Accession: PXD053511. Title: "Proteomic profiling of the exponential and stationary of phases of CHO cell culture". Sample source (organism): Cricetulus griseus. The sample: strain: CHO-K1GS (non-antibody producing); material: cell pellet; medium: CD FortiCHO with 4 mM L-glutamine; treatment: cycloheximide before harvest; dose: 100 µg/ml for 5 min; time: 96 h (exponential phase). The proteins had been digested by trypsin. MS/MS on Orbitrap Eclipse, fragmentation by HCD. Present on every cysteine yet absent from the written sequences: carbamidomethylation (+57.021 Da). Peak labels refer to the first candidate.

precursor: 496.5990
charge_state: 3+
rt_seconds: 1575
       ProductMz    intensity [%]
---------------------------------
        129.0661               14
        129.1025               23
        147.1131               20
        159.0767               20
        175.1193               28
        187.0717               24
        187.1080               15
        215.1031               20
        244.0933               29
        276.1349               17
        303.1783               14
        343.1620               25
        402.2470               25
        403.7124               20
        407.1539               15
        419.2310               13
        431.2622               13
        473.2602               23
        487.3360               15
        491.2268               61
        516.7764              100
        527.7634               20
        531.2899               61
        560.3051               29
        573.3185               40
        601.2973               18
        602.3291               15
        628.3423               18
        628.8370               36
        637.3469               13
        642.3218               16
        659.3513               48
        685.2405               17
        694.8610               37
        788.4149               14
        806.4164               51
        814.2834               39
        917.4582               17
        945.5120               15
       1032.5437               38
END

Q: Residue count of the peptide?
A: It contains 13 residues.

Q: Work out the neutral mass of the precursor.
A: Take the m/z, subtract 1.00728, multiply what remains by 3, and you get 1486.775 Da.

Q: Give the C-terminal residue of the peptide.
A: Arginine, symbol R.

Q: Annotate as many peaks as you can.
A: 175.1193 is y(1) +R | 487.3360 is y(4) +ALK | 945.5120 is y(8) | 473.2602 is y(8)^2+ | 1032.5437 is y(9) +S | 516.7764 is y(9)^2+ | 573.3185 is y(10)^2+ +I | 637.3469 is y(11)^2+ +Q | 694.8610 is y(12)^2+ +D | 215.1031 is b(2) +VD | 343.1620 is b(3) +Q | 628.3423 is y(11)-18^2+ | 628.8370 is y(11)-17^2+ | 187.1080 is a(2)

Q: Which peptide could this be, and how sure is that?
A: VDQISSDQQALKR
How sure: 99%
Not ruled out: nothing close
Probably co-isolated: QCFHEEVEQGVK (3+), giving 147.1131 is y(1) | 431.2622 is y(4) | 560.3051 is y(5) | 788.4149 is y(7) | 917.4582 is y(8)